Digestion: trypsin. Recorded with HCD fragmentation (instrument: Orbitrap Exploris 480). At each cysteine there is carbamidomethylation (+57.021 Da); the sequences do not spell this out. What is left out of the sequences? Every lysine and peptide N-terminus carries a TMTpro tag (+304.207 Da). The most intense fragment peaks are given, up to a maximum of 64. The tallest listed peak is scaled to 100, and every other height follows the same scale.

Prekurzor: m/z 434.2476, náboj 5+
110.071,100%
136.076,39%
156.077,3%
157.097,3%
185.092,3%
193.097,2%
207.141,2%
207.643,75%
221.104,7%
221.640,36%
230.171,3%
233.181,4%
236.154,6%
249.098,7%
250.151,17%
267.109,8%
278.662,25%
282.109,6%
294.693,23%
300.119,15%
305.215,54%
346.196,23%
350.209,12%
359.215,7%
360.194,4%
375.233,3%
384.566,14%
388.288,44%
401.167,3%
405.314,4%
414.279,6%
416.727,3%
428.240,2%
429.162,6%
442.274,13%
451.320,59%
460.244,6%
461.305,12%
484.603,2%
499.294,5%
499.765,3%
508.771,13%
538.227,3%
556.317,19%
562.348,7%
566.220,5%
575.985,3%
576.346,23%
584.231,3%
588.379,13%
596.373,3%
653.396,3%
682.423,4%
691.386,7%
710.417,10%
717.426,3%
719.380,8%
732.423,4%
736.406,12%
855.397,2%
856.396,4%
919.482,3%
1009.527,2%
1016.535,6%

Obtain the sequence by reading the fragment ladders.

A precursor at m/z 434.2476 with charge 5+ means a neutral mass of 2166.202 Da.

Take water plus a proton (19.018) as the start and read the y series from the C-terminus:
y1 451.320: +432.302 = K(+304.21)
y2 588.379: +137.059 = H
y3 717.426: +129.047 = E
y5 919.482: +202.056 = a gap consistent with D + S
y6 1016.535: +97.053 = P
Subtracting the last y ion from MH+: 1150.67 = an unassigned stretch

We read the b series from the N-terminus, starting from a proton (1.007):
b1 442.274: +441.267 = H with the terminal +304.21
b2 499.294: +57.020 = G
b3 556.317: +57.023 = G
b4 719.380: +163.063 = Y

From b 719.380, y 1016.535 and the neutral mass: 432.30 = K(+304.21)

Combined: HGGYKP<gap 202.056>EHK. These steps give only the mass of each gap.

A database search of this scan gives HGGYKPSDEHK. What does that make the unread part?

202.056: SD, 202.059 by calculation
The peptide's calculated mass is 2166.200 Da.

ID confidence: 99%
Identified fragments:
Imm-H	110.071
y1	451.320
cleaved tag	305.215
Imm-Y	136.076
b1^2	221.640
b3^2	278.662
b5^2	576.346
y2^2	294.693
b3	556.317
b2^2	250.151
PSD internal	300.119
b5^3	384.566
y2	588.379
b1	442.274
y6^2	508.771
y3-H2O^2	350.209
GGYK internal	710.417
b4	719.380
EH internal	267.109
EH-H2O internal	249.098
y3^2	359.215
a4	691.386
PSDE internal	429.162
y6	1016.535
y5^2	460.244
PSD-H2O internal	282.109
a1	414.279
PSDEH internal	566.220
b2	499.294
b4^2	360.194
KPSD internal	732.423
PS internal	185.092
GYK internal	653.396
PS-CO internal	157.097
YK internal	596.373
y5	919.482
y3	717.426
y4^2	416.727
y6-H2O^2	499.765
y10^3	575.985